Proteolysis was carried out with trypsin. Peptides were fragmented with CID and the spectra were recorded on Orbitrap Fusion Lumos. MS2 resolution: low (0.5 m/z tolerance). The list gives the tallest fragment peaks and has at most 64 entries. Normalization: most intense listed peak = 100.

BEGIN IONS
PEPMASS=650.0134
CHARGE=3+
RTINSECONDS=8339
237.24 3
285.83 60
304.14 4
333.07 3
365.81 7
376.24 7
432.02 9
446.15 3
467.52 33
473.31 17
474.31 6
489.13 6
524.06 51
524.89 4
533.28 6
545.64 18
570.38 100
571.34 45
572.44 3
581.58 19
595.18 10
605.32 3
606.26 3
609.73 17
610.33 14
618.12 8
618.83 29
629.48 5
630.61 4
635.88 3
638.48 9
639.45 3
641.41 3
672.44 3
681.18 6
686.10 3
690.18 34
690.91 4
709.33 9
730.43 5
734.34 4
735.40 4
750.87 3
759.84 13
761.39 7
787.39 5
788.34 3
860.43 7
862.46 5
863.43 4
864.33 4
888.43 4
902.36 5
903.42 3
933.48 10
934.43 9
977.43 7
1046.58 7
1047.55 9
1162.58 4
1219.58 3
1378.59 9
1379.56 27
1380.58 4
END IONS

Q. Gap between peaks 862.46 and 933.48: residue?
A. Peak-to-peak difference 71.02; matches alanine (A), residue mass 71.04.

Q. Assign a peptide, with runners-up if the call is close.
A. (tmt)-DLFEQALDGC(cam)PPK(tmt)
ID confidence: firm
Other possibilities: none found

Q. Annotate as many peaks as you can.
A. 376.24 = y1; 473.31 = y2; 237.24 = y2²⁺; 570.38 = y3; 285.83 = y3²⁺; 730.43 = y4; 365.81 = y4²⁺; 787.39 = y5; 902.36 = y6; 672.44 = y10²⁺; 605.32 = b3; 734.34 = b4; 862.46 = b5; 432.02 = b5²⁺; 933.48 = b6; 467.52 = b6²⁺; 1046.58 = b7; 524.06 = b7²⁺; 581.58 = b8²⁺; 609.73 = b9²⁺; 1378.59 = b10; 690.18 = b10²⁺; 474.31 = y2 iso1; 571.34 = y3 iso1; 788.34 = y5 iso1; 903.42 = y6 iso1

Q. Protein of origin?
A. Pre-mRNA-splicing factor SYF1 (XAB2, Q9HCS7), residues 578 to 590.